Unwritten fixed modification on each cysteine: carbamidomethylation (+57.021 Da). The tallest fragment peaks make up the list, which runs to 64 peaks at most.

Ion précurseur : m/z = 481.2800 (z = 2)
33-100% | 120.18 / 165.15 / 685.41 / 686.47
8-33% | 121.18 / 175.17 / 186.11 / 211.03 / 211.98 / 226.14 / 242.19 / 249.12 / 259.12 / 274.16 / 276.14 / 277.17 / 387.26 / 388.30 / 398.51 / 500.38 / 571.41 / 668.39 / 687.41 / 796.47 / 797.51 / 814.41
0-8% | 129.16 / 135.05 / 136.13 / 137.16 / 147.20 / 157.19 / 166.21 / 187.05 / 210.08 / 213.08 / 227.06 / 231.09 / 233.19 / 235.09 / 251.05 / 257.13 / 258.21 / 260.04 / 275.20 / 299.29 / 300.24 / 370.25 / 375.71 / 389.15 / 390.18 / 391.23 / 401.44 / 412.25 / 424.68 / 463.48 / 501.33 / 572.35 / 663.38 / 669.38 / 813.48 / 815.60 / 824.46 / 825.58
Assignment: KIMKANEK
Reliability: 60%
Fragment ions: {"147.20": "y1", "276.14": "y2", "242.19": "b2", "129.16": "y1-H2O", "258.21": "y2-H2O", "259.12": "y2-NH3", "571.41": "y5-H2O", "668.39": "b6-H2O"}

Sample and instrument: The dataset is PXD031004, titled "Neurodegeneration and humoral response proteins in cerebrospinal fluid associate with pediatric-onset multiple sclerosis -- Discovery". The origin of the sample is Homo sapiens. Sample details: material: cerebrospinal fluid; time: first demyelinating attack. The proteins were cleaved with trypsin. Mass spectrometer: Orbitrap Fusion. Low-resolution MS/MS; allow 0.5 m/z on fragment masses.